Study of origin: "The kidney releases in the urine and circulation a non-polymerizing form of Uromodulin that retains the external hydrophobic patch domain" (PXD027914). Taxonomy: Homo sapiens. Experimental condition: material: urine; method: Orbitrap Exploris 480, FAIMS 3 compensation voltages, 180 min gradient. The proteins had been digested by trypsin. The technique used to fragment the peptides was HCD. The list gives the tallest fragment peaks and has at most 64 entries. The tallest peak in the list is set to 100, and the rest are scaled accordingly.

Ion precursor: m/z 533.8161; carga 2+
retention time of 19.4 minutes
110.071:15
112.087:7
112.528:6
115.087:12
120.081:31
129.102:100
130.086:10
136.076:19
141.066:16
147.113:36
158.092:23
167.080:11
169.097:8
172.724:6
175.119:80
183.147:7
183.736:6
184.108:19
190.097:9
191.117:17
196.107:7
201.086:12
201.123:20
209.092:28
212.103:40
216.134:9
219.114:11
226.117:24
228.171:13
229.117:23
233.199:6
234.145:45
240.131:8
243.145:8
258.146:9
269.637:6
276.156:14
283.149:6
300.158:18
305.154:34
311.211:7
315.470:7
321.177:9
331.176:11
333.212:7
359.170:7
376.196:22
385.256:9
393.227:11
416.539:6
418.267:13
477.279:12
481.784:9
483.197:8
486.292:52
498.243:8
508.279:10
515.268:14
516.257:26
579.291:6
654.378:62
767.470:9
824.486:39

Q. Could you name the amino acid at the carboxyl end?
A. Lysine [K].

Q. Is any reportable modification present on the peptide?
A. None to report.

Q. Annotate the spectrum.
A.
- y1, 147.113
- y2, 276.156
- y4, 486.292
- y6, 654.378
- y7, 767.470
- y8, 824.486
- b2, 243.145
- y1-H2O, 129.102
- y1-NH3, 130.086
- y2-H2O, 258.146
- b2-NH3, 226.117
- int. PAPIE, 508.279

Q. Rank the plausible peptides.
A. NKGLPAPIEK 0.99